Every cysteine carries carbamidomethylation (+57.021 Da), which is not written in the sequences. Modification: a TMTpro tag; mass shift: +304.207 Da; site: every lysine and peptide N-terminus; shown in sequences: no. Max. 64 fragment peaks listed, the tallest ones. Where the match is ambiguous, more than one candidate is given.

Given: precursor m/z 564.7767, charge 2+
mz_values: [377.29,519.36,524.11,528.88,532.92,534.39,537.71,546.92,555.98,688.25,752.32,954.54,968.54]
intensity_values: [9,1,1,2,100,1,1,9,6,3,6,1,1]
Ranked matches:
* NM(+15.99)ADAMR (90%)
Modifications: oxidation on M2
Formula: C38[13C]7H78N12[15N]2O15S2
Calculated mass: 1127.5388 Da
Mass error: +0.0 ppm
Matched intensity: 15%
Bonds covered: 2 of 6
Protein: ATP-citrate synthase (ACLY, P53396)
Location: 555-561
Stretches of unproven order: N1-D4, A5-M6
Ions assigned:
  377.29 y3
  752.32 b4
  555.98 precursor-18^2
  954.54 b6

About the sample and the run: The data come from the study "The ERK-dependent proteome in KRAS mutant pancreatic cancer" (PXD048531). Origin (species): Homo sapiens. The sample was digested using trypsin. MS instrument: Orbitrap Fusion Lumos | fragmentation: CID. MS2 resolution: low (0.5 m/z tolerance).